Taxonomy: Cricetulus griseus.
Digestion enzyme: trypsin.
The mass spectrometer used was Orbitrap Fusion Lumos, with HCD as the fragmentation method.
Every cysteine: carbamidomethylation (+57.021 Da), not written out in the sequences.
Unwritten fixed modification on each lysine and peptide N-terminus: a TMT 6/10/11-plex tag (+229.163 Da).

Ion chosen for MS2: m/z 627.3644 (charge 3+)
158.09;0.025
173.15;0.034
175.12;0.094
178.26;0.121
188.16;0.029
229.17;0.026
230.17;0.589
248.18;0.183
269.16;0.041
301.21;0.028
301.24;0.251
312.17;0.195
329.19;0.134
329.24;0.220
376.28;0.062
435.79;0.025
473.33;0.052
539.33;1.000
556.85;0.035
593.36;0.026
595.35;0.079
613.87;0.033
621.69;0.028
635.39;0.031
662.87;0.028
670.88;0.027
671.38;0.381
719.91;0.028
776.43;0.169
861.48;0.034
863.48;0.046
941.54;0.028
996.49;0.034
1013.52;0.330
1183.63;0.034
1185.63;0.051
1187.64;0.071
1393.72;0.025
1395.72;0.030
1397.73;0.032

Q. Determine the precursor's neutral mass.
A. A neutral mass of 1879.071 Da follows from (m/z − 1.00728) × 3.

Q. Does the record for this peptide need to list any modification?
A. None to report.

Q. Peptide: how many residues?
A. The peptide is 13 residues long.

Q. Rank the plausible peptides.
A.
- VPSKNQNDPLPGR (confident, 99%)

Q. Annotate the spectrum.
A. 539.33 (y5), 230.17 (intact tag), 671.38 (b8++), 301.24 (a1), 329.24 (b1), 312.17 (y3-NH3), 776.43 (y12++), 329.19 (y3), 175.12 (y1), 556.85 (b6++), 613.87 (b7++), 662.87 (b8-NH3++), 719.91 (b9++), 621.69 (p-NH3+++), 158.09 (y1-NH3), 435.79 (b4++)